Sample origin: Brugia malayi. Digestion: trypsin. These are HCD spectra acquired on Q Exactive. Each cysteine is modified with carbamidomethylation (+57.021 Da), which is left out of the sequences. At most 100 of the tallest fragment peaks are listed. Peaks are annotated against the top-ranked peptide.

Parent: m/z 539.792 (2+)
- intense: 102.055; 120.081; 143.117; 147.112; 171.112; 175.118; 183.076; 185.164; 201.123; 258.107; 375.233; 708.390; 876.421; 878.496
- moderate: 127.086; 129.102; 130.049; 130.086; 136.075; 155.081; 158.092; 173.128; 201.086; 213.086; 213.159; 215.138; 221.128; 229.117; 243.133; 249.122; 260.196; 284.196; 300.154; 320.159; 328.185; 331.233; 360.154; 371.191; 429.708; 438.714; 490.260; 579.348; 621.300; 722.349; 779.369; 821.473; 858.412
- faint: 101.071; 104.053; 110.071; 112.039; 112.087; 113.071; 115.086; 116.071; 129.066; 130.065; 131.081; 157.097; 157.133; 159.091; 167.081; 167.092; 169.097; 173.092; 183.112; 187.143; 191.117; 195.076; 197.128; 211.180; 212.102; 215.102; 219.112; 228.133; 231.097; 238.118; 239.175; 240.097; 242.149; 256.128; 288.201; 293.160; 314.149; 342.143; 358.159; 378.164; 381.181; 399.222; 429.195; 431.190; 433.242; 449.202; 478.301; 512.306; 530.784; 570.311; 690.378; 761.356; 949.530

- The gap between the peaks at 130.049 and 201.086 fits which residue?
  The two peaks differ by 71.037; this matches alanine (A), residue mass 71.037.

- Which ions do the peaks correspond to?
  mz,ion
147.112,y1
260.196,y2
331.233,y3
478.301,y4
579.348,y5
708.390,y6
821.473,y7
878.496,y8
949.530,y9
130.049,b1
201.086,b2
258.107,b3
371.191,b4
129.102,y1-H2O
130.086,y1-NH3
690.378,y6-H2O
183.076,b2-H2O
240.097,b3-H2O
102.055,a1
173.092,a2
530.784,precursor-H2O^2
242.149,int AGL
300.154,int GLE
320.159,int TFA
360.154,int ETF-H2O
378.164,int ETF
433.242,int TFAL
449.202,int ETFA
120.081,Imm-F

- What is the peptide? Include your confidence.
  [+42.0106]-SAGLETFALK (confidence 99%)
Looks chimeric with: AVLVDLEPGTMDSIR [z=3] - b2 171.112, y1 175.118, b3 284.196, y2 288.201, y3 375.233, y4 490.260, y5 621.300, y6 722.349, y7 779.369, y8 876.421